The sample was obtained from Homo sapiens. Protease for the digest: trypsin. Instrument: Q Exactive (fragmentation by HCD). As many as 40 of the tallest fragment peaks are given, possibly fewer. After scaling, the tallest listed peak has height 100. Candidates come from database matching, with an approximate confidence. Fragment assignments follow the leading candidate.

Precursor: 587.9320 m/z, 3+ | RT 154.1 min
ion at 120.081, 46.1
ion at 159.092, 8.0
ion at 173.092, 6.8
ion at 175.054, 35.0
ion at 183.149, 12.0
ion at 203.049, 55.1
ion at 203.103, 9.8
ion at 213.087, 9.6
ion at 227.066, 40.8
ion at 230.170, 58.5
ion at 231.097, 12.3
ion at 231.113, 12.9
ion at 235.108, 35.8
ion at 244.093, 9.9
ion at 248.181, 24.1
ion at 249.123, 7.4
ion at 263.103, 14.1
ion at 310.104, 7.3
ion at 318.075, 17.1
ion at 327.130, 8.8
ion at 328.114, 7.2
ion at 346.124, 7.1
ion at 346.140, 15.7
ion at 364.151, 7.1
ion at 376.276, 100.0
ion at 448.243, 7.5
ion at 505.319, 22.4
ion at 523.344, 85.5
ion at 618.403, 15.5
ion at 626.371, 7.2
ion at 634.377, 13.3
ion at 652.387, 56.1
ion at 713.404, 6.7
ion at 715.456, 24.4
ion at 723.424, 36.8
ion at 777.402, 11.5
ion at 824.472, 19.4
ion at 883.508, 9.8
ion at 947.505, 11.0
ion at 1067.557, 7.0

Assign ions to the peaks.
y1 (376.276), y2 (523.344), tag ion (230.170), y3 (652.387), b1 (203.049), immonium F (120.081), y4 (723.424), int(DF-CO) (235.108), a1 (175.054), y5 (824.472), b2 (318.075), int(DFT-H2O) (346.140), int(DF) (263.103), y3-H2O (634.377), int(FT-H2O) (231.113), int(TE) (231.097), int(DQ) (244.093), int(TE-CO) (203.103), int(TE-H2O) (213.087), int(FT) (249.123), int(TED-H2O) (328.114), int(TED) (346.124), int(DFT) (364.151), y7 (1067.557), int(TA) (173.092)

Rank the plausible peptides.
(ac)-C(cam)DFTEDQTAEFK(tmt)
Reliability: almost certain, 99%

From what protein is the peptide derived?
Myosin light polypeptide 6 (MYL6, P60660), residues 2 to 13.

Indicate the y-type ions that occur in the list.
y1, y2, y3, y4, y5 and y7.

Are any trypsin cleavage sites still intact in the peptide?
No, none.

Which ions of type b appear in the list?
b1 and b2.